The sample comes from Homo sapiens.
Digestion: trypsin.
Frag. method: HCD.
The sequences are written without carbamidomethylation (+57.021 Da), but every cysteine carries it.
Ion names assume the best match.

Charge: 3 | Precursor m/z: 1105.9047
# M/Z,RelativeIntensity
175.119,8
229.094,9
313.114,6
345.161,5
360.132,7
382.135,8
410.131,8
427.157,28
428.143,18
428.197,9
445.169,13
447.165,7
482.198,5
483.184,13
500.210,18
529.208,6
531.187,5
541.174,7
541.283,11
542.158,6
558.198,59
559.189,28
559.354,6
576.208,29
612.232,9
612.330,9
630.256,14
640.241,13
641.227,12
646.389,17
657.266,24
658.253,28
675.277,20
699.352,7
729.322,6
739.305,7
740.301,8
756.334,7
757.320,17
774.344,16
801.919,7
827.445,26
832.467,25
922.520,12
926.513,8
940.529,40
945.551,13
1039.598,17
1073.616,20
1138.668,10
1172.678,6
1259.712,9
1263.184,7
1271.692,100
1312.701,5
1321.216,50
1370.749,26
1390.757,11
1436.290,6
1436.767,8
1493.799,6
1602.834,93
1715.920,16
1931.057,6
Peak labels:
ion	m/z
y1	175.119
y5	559.354
y6	646.389
y7	832.467
y8	945.551
y9	1073.616
y10	1172.678
y11	1259.712
y12	1390.757
y14	1602.834
y14^2	801.919
y15	1715.920
y16^2	922.520
y17	1931.057
y23^2	1271.692
y24^2	1321.216
y25^2	1370.749
b4	445.169
b5	576.208
b6	675.277
b7	774.344
y24-NH3^2	1312.701
b3-H2O	313.114
b4-H2O	427.157
b4-NH3	428.143
b5-H2O	558.198
b5-NH3	559.189
b6-H2O	657.266
b6-NH3	658.253
b7-H2O	756.334
b7-NH3	757.320
internal NN	229.094
internal NMV	345.161
internal NNM	360.132
internal PAMQ	428.197
internal SNNM	447.165
internal PAMQL	541.283
ID: ESNNMVVPAMQLASKIPDMSVQLWSSALLR
How sure: 0.99
Alternatives: none
Modified residues: none
Formula: C144H239N39O44S3
Calculated mass: 3314.6825 Da
Mass error: +2.9 ppm
Measured neutral mass: 3314.692 Da
Order not shown by the fragments: E1-N4, P8-A13, P17-D18, S26-L29